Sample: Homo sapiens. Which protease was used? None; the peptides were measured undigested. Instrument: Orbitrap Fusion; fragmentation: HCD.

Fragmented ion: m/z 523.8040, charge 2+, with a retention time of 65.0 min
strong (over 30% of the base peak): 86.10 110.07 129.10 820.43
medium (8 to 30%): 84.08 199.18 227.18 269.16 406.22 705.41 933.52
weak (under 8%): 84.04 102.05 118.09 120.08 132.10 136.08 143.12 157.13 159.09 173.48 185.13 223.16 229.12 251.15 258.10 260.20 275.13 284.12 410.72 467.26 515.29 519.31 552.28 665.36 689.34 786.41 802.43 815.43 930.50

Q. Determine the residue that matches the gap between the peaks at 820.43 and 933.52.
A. Observed 113.09, residue mass 113.08, matched to leucine or isoleucine (L/I).

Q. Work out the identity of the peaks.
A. 86.10 (L/I immonium); 820.43 (y7); 110.07 (H immonium); 199.18 (a2); 269.16 (y2); 227.18 (b2); 406.22 (y3); 933.52 (y8); 705.41 (y6); 275.13 (internal-HH); 251.15 (y2-H2O); 519.31 (y4); 467.26 (y8²⁺); 802.43 (y7-H2O); 132.10 (y1); 229.12 (internal-LD); 515.29 (parent-NH3²⁺); 410.72 (y7²⁺)

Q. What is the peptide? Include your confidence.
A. ILDSVLHHL (99%)

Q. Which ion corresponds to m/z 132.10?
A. The m/z 132.10 peak is y1, meaning the last residue (L), charge 1+.